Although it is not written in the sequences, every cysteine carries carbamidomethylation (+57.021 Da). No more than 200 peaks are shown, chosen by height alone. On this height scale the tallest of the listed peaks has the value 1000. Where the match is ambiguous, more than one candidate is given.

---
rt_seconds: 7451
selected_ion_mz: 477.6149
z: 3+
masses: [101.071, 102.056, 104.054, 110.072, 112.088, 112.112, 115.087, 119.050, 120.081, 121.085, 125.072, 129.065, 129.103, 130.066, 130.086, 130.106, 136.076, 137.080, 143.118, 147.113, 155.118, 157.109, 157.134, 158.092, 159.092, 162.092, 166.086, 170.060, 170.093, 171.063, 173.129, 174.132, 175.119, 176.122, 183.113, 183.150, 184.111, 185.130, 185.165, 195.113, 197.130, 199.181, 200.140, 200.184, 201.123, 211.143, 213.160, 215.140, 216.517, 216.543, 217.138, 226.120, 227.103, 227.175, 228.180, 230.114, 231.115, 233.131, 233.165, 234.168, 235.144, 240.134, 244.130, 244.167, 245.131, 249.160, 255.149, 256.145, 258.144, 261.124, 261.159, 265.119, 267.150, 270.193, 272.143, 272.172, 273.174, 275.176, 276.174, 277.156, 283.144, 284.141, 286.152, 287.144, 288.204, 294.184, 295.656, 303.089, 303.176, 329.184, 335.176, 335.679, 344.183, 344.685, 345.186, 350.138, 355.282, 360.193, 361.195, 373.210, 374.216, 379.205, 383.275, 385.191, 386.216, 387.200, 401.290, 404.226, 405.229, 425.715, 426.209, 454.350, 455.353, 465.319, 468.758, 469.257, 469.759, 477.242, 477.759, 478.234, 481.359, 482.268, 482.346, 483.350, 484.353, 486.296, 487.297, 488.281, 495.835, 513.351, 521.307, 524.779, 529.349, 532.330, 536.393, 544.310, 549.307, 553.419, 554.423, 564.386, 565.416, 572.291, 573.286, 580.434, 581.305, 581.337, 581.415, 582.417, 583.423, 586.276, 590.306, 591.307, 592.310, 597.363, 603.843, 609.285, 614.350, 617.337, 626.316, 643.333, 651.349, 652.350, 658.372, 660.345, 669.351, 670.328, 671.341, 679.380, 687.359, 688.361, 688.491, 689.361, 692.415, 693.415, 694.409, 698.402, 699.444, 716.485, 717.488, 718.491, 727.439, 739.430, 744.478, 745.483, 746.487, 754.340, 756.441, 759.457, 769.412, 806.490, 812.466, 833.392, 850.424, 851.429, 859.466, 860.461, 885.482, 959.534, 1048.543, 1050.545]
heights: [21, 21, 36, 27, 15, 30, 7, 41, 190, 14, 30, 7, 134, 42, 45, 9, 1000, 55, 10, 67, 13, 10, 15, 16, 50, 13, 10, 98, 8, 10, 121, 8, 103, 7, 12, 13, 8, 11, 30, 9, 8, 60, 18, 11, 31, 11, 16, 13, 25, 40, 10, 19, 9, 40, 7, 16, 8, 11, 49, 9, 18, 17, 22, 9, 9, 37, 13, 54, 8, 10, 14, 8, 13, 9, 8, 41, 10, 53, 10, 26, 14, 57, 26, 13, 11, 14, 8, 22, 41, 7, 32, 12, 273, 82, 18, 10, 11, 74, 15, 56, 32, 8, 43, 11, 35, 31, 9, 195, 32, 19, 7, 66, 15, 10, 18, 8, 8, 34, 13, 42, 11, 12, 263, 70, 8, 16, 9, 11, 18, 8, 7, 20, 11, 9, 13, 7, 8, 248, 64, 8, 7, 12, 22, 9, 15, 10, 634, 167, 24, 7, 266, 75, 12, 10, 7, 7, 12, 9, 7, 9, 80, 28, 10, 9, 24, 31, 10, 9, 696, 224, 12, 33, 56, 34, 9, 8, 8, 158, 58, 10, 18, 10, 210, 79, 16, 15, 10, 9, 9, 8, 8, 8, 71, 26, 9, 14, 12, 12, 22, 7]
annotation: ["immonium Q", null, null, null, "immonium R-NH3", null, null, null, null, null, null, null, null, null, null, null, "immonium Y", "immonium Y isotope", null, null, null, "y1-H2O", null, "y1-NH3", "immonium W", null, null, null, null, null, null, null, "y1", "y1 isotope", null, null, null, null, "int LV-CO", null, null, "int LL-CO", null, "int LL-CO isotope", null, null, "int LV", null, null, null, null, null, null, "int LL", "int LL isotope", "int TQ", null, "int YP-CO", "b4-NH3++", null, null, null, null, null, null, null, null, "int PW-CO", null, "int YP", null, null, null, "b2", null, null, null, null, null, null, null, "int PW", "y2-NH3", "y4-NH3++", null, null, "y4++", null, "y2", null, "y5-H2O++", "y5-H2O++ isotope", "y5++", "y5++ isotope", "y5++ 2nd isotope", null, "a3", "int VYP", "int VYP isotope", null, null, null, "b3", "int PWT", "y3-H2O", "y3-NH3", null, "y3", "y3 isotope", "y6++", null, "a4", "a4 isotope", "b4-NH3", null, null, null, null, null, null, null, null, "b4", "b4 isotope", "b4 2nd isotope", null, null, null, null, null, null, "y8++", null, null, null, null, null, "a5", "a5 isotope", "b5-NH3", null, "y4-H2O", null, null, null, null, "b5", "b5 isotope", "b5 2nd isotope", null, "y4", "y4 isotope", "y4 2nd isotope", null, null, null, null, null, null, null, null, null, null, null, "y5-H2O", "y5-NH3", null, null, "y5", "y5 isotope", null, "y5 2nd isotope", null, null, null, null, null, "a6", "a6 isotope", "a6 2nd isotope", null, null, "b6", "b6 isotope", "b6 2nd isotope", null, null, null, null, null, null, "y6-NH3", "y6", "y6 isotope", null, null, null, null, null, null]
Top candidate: RLLVVYPWTQR - firm, 99%
Elemental formula: C68H107N19O15; Matched intensity: 71%; Bond coverage: 9 of 10; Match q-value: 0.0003; Precursor neutral mass: 1429.823 Da; Specificity: one end was not made by the enzyme

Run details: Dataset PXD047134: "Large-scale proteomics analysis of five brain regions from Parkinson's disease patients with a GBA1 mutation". Sampled organism(s): Homo sapiens. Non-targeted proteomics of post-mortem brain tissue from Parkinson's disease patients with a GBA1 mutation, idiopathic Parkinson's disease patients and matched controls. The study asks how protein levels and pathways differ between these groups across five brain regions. Recorded for this sample: material: brain tissue; clinical group: idiopathic Parkinson's disease. Proteins were digested with trypsin. Mass spectrometer: Q Exactive HF. Fragmentation method: HCD.